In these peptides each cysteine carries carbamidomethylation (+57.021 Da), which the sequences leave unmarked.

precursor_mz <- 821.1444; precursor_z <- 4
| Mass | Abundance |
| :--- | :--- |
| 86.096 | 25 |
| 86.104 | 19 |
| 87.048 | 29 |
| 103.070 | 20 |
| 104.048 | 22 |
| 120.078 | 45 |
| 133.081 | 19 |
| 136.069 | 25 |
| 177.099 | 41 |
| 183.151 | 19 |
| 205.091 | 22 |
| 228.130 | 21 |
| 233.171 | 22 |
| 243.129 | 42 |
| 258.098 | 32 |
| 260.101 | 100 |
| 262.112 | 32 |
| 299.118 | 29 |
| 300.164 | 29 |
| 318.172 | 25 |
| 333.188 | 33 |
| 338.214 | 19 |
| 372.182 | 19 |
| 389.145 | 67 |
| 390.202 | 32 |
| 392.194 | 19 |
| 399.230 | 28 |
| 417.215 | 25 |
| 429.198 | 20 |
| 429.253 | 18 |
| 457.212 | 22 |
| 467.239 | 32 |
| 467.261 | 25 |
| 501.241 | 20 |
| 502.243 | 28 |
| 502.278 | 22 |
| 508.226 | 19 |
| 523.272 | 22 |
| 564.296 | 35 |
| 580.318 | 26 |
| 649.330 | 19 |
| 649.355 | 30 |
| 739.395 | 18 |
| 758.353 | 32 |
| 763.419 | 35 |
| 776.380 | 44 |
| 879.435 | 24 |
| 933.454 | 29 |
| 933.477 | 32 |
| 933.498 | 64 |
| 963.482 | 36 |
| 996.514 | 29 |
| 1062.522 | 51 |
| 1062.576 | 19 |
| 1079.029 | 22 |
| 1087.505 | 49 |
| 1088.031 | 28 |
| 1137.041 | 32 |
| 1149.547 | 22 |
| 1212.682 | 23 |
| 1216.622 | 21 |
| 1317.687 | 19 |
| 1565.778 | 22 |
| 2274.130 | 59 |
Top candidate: MQEFLGFGVVGNFAGHLEQAGESHSFINMK 90%
Modified residues: none | Error: +1.6 ppm | Explained intensity: 27% | Precursor neutral mass: 3280.548 Da | Residues the ladder does not order: M1-Q2, F4-V9, G11-A20, G21-E22, S23-H24, S25-I27, N28-K30
Marked peaks:
b(2) 260.101
b(3) 389.145
y(20)++ 1087.505
F immonium 120.078
y(8) 963.482
y(21)++ 1137.041
y(21)+++ 758.353
internal-EFL 390.202
L/I immonium 86.096
y(5)-NH3++ 318.172
y(10) 1149.547
y(20)-NH3++ 1079.029
y(3) 392.194
y(6) 739.395

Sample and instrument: Experimental condition: organism: Helicobacter pylori. The enzyme used for digestion was trypsin.